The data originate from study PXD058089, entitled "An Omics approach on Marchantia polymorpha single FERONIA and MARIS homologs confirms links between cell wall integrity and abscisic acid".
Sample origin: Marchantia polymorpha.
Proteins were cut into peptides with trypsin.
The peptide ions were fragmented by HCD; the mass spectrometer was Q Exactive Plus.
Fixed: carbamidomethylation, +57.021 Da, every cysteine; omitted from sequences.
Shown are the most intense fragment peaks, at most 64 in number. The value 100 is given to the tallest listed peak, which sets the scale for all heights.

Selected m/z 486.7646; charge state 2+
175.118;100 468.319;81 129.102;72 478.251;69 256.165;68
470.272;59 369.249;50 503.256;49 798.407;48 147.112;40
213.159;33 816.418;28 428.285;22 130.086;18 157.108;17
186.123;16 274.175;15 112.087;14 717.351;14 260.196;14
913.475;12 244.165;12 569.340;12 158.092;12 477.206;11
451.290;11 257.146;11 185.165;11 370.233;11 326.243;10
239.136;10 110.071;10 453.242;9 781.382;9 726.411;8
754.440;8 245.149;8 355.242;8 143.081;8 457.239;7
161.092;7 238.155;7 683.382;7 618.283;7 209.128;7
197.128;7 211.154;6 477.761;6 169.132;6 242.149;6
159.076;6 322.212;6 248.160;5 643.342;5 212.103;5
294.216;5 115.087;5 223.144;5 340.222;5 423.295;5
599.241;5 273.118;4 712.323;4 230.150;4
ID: RVVDVNDR, 0.99
Modifications: none
Molecular formula: C39H69N15O14
Calculated monoisotopic mass: 971.5148 Da
Share of listed intensity explained: 41%
Bond coverage: 7 of 7
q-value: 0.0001
Protein's organism: Marchantia polymorpha
Observed mass: 971.515 Da
Explained peaks: 112.09 R-NH3 immonium, 157.11 y1-H2O, 158.09 y1-NH3, 175.12 y1, 273.12 y2-NH3, 355.24 b3, 453.24 b4-NH3, 470.27 b4, 477.76 precursor-H2O^2, 478.25 precursor-NH3^2, 503.26 y4, 569.34 b5, 618.28 y5, 683.38 b6, 717.35 y6, 781.38 b7-NH3, 798.41 b7, 816.42 y7